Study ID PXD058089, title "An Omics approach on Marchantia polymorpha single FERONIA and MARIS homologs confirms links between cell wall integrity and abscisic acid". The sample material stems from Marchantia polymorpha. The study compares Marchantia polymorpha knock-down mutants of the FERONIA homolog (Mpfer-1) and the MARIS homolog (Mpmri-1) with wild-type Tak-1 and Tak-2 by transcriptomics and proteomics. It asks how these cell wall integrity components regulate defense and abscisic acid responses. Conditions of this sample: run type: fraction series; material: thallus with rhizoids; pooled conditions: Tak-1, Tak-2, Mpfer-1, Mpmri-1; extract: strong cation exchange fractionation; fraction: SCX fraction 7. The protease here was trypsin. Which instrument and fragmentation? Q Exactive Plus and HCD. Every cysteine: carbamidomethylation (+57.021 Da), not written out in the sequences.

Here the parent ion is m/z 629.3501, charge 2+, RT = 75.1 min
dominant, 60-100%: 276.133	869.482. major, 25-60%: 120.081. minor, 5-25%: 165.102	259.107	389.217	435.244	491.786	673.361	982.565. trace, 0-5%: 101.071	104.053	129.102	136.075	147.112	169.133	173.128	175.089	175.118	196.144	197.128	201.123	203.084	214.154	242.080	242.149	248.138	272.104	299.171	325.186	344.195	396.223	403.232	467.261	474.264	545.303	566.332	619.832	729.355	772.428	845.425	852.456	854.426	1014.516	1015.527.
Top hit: FQIPVQAAVER (prob. 99%)
Mods: none; Formula: C57H92N16O16; Matched intensity: 87%; Cleavages seen: 8 of 10; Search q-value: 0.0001; Precursor neutral mass: 1256.686 Da; Residues the ladder does not order: F1-Q2, V9-E10
Fragment matches: y(1) (175.118), y(3) (403.232), y(4) (474.264), y(5) (545.303), y(6) (673.361), y(7) (772.428), y(8) (869.482), y(8)^2+ (435.244), y(9) (982.565), y(9)^2+ (491.786), b(2) (276.133), b(3) (389.217), y(8)-NH3 (852.456), b(2)-NH3 (259.107), a(2) (248.138), int. PV-CO (169.133), int. PV (197.128), int. QI-CO (214.154), int. QI (242.149), int. VQA (299.171), int. PVQ (325.186), int. PVQA (396.223), int. PVQAA (467.261), int. PVQAAV (566.332), immonium Q (101.071), immonium F (120.081)